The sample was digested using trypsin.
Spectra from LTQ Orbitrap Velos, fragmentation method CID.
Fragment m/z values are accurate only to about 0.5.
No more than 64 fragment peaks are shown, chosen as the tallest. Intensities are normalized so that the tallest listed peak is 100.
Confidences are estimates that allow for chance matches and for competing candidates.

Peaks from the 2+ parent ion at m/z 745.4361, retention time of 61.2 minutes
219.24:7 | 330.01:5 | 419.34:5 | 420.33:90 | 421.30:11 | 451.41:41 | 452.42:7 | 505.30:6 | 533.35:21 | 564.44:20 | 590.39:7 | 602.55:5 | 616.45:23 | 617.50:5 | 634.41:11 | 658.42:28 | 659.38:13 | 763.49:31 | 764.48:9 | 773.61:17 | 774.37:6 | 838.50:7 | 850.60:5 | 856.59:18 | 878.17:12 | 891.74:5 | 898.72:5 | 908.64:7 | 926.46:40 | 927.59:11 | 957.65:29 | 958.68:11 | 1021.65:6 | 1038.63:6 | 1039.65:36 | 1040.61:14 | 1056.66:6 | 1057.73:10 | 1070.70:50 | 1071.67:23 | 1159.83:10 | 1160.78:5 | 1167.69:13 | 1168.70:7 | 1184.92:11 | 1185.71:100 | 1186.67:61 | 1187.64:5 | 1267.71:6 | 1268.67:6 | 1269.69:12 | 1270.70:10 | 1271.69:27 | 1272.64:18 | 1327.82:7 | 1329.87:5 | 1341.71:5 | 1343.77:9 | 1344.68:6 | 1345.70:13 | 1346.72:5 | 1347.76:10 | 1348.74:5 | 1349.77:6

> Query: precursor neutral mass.
The neutral mass is 1488.858 Da, from (m/z − 1.00728) × 2.

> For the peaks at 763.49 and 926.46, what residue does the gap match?
The gap comes to 162.97. The residue that fits is tyrosine (Y), residue mass 163.06.

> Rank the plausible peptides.
(+304.21)-DLTEYLK(+304.21) (99%)

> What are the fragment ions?
mz,ion
420.33,b1
421.30,b1 iso1
451.41,y1
452.42,y1 iso1
505.30,a2
533.35,b2
564.44,y2
616.45,b3-H2O
617.50,b3-H2O iso1
634.41,b3
763.49,b4
764.48,b4 iso1
838.50,y4-H2O
856.59,y4
908.64,b5-H2O
926.46,b5
927.59,b5 iso1
957.65,y5
958.68,y5 iso1
1021.65,b6-H2O
1039.65,b6
1040.61,b6 iso1
1070.70,y6
1071.67,y6 iso1

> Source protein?
Sister chromatid cohesion protein PDS5 homolog A (Pds5a, A4L9P7, Rattus norvegicus), residues 359 to 365 (not unique: other genes encoding it, 2).